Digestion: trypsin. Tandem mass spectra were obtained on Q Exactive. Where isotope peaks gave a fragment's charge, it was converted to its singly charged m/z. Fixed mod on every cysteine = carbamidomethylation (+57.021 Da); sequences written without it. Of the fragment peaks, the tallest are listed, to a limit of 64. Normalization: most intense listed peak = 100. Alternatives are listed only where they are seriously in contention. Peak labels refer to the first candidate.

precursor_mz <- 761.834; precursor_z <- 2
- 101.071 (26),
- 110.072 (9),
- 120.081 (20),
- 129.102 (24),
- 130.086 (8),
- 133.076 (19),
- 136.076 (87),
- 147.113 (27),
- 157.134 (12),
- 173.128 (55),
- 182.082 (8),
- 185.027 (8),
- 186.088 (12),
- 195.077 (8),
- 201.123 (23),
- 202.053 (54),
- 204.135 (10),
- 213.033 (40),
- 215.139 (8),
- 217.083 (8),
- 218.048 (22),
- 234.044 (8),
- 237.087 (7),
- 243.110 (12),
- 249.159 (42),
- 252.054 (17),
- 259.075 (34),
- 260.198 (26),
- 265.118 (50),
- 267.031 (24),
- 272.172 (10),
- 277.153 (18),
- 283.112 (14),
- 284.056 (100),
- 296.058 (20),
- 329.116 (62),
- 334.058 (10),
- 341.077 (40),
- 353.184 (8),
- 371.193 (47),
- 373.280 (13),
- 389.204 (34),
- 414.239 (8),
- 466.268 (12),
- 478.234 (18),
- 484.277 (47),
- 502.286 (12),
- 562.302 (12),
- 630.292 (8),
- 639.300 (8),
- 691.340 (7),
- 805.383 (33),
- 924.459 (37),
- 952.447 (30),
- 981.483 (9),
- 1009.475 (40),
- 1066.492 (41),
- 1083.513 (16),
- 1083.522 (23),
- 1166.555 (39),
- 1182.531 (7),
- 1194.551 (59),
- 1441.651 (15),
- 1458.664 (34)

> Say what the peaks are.
182.082 = y1 +Y | 329.116 = y2 +M(ox) | 277.153 = b2 +IY | 562.302 = b4 +ER | 691.340 = b5 +E | 805.383 = b6 +N | 952.447 = b7 +F | 1009.475 = b8 +G | 1066.492 = b9 +G | 1194.551 = b10 +Q | 265.118 = y2-CH4SO | 249.159 = a2 | 924.459 = a7 | 981.483 = a8 | 1166.555 = a10 | 243.110 = GGQ internal | 101.071 = immonium Q | 120.081 = immonium F | 136.076 = immonium Y

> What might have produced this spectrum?
IYERENFGGQM(ox)Y 0.99

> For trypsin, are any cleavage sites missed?
Missed sites: 1, after R4.

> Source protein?
Crystallin, gamma M2d2 (crygm2d2, A0A8M1N9H1), residues 94 to 105; it is shared, with other genes numbering 9.

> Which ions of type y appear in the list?
y1 and y2.